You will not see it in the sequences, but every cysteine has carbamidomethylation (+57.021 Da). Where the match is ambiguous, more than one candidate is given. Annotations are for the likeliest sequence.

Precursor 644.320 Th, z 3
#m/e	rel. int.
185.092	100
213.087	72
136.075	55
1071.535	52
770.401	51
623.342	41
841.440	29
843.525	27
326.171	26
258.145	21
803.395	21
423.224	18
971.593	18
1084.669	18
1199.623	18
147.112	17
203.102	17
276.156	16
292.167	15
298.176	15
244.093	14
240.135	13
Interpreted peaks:
ion	m/z
y1	147.11
y2	276.16
y3	423.22
y5	623.34
y6	770.40
y7	841.44
y9	1071.54
y10	1199.62
y13^2	803.40
b2	213.09
b3	326.17
y2-H2O	258.15
a2	185.09
a3	298.18
int(NE)	244.09
int(YK)	292.17
imm. Y	136.08
ID: DPLNEYKTEAFSLFEK
P(correct): 99%
PTMs: none
Chemical formula: C89H131N19O29
Calculated mass: 1929.9360 Da
Matched intensity: 86%
Bonds covered: 10 of 15
Neutral mass: 1929.938 Da

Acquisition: Species: Caulobacter vibrioides. Experimental condition: strain: NA1000 derivative; material: cells; extract: anti-FLAG co-immunoprecipitation after formaldehyde crosslinking. Enzyme: trypsin. The mass spectrometer used was Q Exactive Plus, with HCD as the fragmentation method.